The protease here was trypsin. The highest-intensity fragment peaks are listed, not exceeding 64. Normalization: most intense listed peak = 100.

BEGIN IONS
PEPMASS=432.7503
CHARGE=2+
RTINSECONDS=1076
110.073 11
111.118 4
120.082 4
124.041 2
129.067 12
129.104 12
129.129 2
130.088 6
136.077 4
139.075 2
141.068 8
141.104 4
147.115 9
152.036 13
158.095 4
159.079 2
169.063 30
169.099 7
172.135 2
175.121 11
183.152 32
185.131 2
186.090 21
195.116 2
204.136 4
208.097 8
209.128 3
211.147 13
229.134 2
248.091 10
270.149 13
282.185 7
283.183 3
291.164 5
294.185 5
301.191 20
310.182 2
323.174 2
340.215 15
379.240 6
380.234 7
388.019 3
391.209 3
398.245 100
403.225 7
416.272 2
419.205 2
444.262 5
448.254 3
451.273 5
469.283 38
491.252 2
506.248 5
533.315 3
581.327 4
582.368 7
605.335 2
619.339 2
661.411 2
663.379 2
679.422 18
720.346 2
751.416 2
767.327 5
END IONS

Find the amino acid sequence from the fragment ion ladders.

Since the precursor at m/z 432.7503 has charge 2+, its neutral mass is 863.486 Da.

Series: y; read from: C-terminus; start: water plus a proton (19.018):
y1 147.115: +128.097 = K
y2 204.136: +57.021 = G
y3 301.191: +97.055 = P
y4 398.245: +97.054 = P
y5 469.283: +71.038 = A
y6 582.368: +113.085 = L/I
y7 679.422: +97.054 = P
From the final y ion to the full peptide (MH+): 185.07 = a gap (could be A + N, or G + Q, in either order)

From these steps alone: {185.07}PLAPPGK. L stands for leucine or isoleucine, which have the same mass.

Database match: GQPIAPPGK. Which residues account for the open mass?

185.07 Da is GQ, whose residues add up to 185.080.
The whole peptide comes to 863.487 Da, against 863.486 measured.

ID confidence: almost certain, 99%
Ion assignments:
y(1)-H2O: 129.10
y(1)-NH3: 130.09
internal AP-CO: 141.10
y(1): 147.12
a(2): 158.10
b(2)-NH3: 169.06
internal AP: 169.10
internal PI-CO: 183.15
internal IA: 185.13
b(2): 186.09
internal PP: 195.12
y(2): 204.14
internal PI: 211.15
internal PIA: 282.19
y(3): 301.19
internal APPG: 323.17
y(7)^2: 340.22
internal PIAP: 379.24
y(4)-H2O: 380.23
y(4): 398.25
y(5): 469.28
internal PIAPPG: 533.32
y(6): 582.37
y(7): 679.42